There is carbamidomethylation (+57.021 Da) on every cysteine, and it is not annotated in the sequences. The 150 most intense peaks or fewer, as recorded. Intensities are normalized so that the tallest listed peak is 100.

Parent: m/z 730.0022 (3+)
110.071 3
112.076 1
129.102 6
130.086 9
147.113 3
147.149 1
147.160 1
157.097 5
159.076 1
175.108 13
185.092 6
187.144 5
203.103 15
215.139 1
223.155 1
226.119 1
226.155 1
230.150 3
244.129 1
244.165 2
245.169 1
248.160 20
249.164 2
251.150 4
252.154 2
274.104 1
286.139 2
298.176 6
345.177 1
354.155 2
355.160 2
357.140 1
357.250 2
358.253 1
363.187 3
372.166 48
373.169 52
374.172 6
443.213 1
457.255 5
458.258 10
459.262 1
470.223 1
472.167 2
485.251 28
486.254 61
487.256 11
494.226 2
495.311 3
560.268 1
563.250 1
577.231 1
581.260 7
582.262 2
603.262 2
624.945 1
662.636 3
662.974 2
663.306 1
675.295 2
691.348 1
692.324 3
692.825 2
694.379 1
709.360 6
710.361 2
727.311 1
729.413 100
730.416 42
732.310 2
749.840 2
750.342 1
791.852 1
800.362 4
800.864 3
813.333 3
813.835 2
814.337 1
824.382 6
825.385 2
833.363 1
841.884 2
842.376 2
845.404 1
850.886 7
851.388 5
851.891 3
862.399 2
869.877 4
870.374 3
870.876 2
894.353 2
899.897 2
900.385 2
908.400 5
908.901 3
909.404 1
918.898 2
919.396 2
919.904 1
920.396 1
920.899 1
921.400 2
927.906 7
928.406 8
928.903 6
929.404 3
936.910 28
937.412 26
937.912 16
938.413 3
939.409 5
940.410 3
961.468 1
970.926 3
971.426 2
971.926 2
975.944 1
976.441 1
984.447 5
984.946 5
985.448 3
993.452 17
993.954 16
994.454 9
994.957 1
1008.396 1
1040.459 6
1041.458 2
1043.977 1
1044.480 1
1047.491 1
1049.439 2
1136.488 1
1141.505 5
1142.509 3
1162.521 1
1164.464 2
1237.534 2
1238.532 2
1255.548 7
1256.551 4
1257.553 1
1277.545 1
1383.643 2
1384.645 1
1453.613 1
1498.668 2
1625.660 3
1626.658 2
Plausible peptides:
- TTIGDTTDKNTTDDKSMDTK - 99%
Molecular formula: C86H146N24O40S
Error: -0.1 ppm
Explained intensity: 45%
Precursor neutral mass: 2186.985 Da
Fragment assignments: 147.11 = y1+ | 248.16 = y2+ | 363.19 = y3+ | 494.23 = y4+ | 581.26 = y5+ | 709.36 = y6+ | 824.38 = y7+ | 939.41 = y8+ | 1040.46 = y9+ | 1141.51 = y10+ | 1255.55 = y11+ | 1383.64 = y12+ | 692.32 = y12++ | 1498.67 = y13+ | 749.84 = y13++ | 800.36 = y14++ | 850.89 = y15++ | 908.40 = y16++ | 936.91 = y17++ | 624.95 = y17+++ | 993.45 = y18++ | 662.64 = y18+++ | 1043.98 = y19++ | 203.10 = b2+ | 1047.49 = b10+ | 970.93 = b18++ | 129.10 = y1-H2O+ | 130.09 = y1-NH3+ | 230.15 = y2-H2O+ | 345.18 = y3-H2O+ | 563.25 = y5-H2O+ | 691.35 = y6-H2O+ | 1237.53 = y11-H2O+ | 791.85 = y14-NH3++ | 841.88 = y15-H2O++ | 927.91 = y17-H2O++ | 984.45 = y18-H2O++ | 185.09 = b2-H2O+ | 298.18 = b3-H2O+ | 470.22 = b5-H2O+ | 175.11 = a2+ | 187.14 = internal TI-CO | 215.14 = internal TI | 244.13 = internal DK | 274.10 = internal GDT | 286.14 = internal IGD | 249.16 = y2+ M+1 | 582.26 = y5+ M+1 | 662.97 = y18+++ M+1 | 663.31 = y18+++ M+2 | 692.83 = y12++ M+1 | 710.36 = y6+ M+1 | 750.34 = y13++ M+1 | 800.86 = y14++ M+1 | 825.39 = y7+ M+1 | 851.39 = y15++ M+1 | 851.89 = y15++ M+2 | 908.90 = y16++ M+1 | 909.40 = y16++ M+2 | 928.41 = y17-H2O++ M+1 | 928.90 = y17-H2O++ M+2 | 929.40 = y17-H2O++ M+3 | 937.41 = y17++ M+1 | 937.91 = y17++ M+2 | 938.41 = y17++ M+3 | 940.41 = y8+ M+1 | 971.43 = b18++ M+1 | 971.93 = b18++ M+2 | 984.95 = y18-H2O++ M+1 | 985.45 = y18-H2O++ M+2 | 993.95 = y18++ M+1 | 994.45 = y18++ M+2 | 994.96 = y18++ M+3 | 1041.46 = y9+ M+1 | 1044.48 = y19++ M+1 | 1142.51 = y10+ M+1 | 1238.53 = y11-H2O+ M+1 | 1256.55 = y11+ M+1 | 1257.55 = y11+ M+2 | 1384.65 = y12+ M+1

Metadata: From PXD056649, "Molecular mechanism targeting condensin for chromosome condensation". This one is from Saccharomyces cerevisiae. Sample details: material: recombinant full-length Sgo1 with condensin holo-complex; treatment: BS3 crosslinking; extract: gel band, GluC then trypsin digest. Digestion was done with trypsin. The experiment used Orbitrap Fusion Lumos as its mass spectrometer.